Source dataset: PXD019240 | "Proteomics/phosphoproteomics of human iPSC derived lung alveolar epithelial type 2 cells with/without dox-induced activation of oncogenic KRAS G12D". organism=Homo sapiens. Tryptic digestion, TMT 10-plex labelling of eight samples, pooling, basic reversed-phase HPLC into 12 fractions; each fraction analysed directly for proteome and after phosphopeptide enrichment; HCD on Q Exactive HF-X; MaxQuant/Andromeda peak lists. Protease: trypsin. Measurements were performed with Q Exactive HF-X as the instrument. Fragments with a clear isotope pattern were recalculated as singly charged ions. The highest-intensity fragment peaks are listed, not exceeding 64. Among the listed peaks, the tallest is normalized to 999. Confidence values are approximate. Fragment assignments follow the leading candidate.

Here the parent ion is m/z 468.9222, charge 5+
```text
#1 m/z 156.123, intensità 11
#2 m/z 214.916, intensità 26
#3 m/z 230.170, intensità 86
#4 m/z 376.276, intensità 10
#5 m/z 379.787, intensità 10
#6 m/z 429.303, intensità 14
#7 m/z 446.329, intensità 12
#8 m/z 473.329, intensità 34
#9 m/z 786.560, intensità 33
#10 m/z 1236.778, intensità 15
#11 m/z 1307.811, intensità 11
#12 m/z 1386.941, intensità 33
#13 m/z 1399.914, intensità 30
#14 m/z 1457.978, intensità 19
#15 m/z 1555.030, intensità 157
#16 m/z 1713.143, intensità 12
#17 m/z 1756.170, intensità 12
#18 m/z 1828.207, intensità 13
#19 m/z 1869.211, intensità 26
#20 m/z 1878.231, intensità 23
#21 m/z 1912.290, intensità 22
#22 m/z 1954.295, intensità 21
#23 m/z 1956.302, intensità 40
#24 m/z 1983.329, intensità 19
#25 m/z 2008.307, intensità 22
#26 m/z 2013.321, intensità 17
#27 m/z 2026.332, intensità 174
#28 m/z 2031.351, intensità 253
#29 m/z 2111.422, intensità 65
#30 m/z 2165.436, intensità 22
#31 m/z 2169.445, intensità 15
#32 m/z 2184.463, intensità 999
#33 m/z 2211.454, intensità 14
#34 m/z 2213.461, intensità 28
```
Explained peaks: 376.28 y1 +K[TMT6plex]; 473.33 y2 +P; 1386.94 y7; 1457.98 y8 +A; 1555.03 y9 +P; 1912.29 y10 +K[TMT6plex]; 429.30 b2 +AK[TMT6plex]; 786.56 b3 +K[TMT6plex]; 230.17 cleaved tag
Best candidate: AK[TMT6plex]K[TMT6plex]PAGAAK[TMT6plex]K[TMT6plex]PK[TMT6plex] (90%)
Theoretical neutral mass: 2339.5755 Da; Explained intensity: 18%; Cleavages seen: 6 of 11; From protein: Histone H1.4 (H1-4, P10412); Residues: 128-139; Neutral mass: 2339.575 Da; Stretches of unproven order: A1-K2, G6-K10